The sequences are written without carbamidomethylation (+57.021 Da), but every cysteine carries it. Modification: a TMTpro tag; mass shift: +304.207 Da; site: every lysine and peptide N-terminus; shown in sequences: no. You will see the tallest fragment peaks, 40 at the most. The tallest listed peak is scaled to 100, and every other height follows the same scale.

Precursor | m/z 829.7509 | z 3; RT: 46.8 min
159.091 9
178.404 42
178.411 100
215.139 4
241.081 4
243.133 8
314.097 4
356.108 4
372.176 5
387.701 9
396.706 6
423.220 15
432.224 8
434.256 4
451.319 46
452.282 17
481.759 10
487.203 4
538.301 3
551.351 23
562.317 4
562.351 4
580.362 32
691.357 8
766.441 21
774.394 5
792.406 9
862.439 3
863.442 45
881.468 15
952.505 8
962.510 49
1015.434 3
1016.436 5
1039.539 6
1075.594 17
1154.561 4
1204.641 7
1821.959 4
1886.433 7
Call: QEETAVLEEDSADWEK
Chance of being right: 0.98
Modified residues: only the fixed ones
Molecular formula: C95[13C]14H169N21[15N]4O40
Error: -0.0 ppm
Backbone bonds with an ion: 14 of 15
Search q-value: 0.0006
Protein match: Synapse-associated protein 1 (SYAP1, Q96A49)
Organism: Homo sapiens
Neutral mass: 2486.231 Da
Fragment annotation: 159.091 [immonium W], 215.139 [int LE-CO], 243.133 [int LE], 372.176 [int LEE], 451.319 [y1], 487.203 [int LEED], 562.317 [b2], 562.351 [y2-H2O], 580.362 [y2], 691.357 [b3], 766.441 [y3], 774.394 [b4-H2O], 792.406 [b4], 863.442 [b5], 881.468 [y4], 952.505 [y5], 962.510 [b6], 1039.539 [y6], 1075.594 [b7], 1154.561 [y7], 1204.641 [b8]

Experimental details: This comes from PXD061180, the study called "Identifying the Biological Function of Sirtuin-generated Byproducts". The sample comes from Homo sapiens. Recorded for this sample: strain: HCT116; material: cell lysate; extract: soluble fraction after 48-58 °C heat gradient; multiplexed treatments: water control, O-acetyl-ADP-ribose, ADP-ribose, nicotinamide, NAD, AMP (1 mM each). Enzyme used for proteolysis: trypsin. Tandem mass spectra were obtained on Orbitrap Fusion Lumos by means of HCD fragmentation.